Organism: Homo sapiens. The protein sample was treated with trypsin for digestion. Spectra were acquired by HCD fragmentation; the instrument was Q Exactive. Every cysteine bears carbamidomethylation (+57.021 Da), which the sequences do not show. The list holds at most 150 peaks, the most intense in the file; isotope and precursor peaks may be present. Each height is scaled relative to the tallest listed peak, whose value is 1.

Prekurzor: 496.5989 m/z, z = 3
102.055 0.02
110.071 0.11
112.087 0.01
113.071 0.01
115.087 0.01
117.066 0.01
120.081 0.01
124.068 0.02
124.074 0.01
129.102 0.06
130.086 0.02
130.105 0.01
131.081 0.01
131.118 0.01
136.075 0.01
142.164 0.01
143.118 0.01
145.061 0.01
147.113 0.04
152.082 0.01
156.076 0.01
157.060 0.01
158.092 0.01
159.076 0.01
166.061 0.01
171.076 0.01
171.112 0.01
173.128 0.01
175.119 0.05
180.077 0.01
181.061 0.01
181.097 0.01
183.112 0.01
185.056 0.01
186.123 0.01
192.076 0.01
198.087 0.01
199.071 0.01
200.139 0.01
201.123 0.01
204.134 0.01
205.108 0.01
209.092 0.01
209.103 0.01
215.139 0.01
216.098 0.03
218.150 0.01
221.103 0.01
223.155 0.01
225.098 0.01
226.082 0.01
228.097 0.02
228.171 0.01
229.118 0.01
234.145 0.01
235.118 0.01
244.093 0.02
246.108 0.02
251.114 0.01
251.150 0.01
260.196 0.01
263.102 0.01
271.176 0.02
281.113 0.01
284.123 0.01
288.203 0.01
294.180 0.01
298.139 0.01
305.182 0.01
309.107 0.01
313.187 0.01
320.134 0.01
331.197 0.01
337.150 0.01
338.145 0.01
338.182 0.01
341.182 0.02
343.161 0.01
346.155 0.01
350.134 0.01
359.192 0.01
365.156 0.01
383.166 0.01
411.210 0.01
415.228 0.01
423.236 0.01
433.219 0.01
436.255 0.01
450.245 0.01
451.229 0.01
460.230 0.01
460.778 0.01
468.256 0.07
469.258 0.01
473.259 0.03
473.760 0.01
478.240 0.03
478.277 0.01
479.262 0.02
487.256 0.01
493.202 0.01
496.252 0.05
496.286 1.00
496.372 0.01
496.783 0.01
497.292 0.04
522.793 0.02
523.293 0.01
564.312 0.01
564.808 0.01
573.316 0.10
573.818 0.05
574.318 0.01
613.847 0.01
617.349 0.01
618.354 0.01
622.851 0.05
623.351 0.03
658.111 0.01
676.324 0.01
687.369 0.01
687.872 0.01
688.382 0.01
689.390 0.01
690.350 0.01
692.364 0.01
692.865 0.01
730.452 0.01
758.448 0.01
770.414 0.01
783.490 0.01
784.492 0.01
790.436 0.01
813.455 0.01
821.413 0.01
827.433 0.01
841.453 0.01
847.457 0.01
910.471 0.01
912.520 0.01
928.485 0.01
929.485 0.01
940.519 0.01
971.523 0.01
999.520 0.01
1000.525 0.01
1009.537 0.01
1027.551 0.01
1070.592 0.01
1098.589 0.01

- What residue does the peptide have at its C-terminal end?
  Lysine, written K.

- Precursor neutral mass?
  1486.775 Da, i.e. (m/z − 1.00728) × 3.

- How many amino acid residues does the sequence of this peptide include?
  14 amino acid residues.

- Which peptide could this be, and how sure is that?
  NEVTVLRGENASAK - confident

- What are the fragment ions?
  102.06 Imm-E; 112.09 Imm-R-NH3; 129.10 y1-H2O; 130.09 y1-NH3; 130.11 y1-H2O isotope; 147.11 y1; 200.14 y2-H2O; 201.12 y2-NH3; 216.10 a2; 218.15 y2; 226.08 b2-H2O; 244.09 b2; 305.18 y3; 343.16 b3; 359.19 y4-NH3; 473.26 y9^2; 473.76 y9^2 isotope; 522.79 y10^2; 523.29 y10^2 isotope; 564.31 y11-H2O^2; 573.32 y11^2; 573.82 y11^2 isotope; 574.32 y11^2 2nd isotope; 613.85 y12-H2O^2; 622.85 y12^2; 623.35 y12^2 isotope; 676.32 y7; 687.37 y13^2; 687.87 y13^2 isotope; 928.49 y9-NH3; 929.49 y9-NH3 isotope; 1027.55 y10-NH3